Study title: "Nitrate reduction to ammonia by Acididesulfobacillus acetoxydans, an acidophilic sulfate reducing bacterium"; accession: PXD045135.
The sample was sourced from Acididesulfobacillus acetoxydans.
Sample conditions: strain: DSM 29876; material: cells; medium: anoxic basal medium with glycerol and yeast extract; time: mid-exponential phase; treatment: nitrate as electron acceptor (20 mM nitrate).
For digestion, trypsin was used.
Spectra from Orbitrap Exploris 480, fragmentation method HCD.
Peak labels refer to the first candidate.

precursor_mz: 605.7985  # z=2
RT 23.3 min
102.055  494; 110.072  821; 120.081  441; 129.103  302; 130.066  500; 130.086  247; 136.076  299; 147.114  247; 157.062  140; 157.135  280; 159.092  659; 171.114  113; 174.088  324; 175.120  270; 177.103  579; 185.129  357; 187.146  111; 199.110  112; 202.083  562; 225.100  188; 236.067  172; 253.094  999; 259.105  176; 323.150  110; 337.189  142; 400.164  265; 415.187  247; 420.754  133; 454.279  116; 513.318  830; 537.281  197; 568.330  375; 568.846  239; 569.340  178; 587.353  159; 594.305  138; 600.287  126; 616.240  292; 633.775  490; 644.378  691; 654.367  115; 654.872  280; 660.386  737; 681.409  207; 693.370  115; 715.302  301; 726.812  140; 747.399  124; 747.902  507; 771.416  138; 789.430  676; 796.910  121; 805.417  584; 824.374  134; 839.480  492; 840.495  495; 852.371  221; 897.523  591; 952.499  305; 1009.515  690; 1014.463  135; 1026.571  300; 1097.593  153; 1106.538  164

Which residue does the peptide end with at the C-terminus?
R, that is, arginine.

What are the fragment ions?
175.120 y1 +R | 513.318 y4 +PLQ | 660.386 y5 +F | 789.430 y6 +E | 952.499 y7 +Y | 1009.515 y8 +G | 202.083 b2 +NS | 259.105 b3 +G | 771.416 y6-H2O | 174.088 a2 | 102.055 imm E | 120.081 imm F | 136.076 imm Y

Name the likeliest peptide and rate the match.
NSGYEFPLQR
Assignment confidence: very strong, 99%
Looks chimeric with: DHFTDVHPTTDWEGTINHAVK (4+, m/z 605.79): 147.114 y1 | 253.094 b2 | 400.164 b3 | 454.279 y4 | 616.240 b5 | 681.409 y6 | 839.480 y8 | 852.371 b7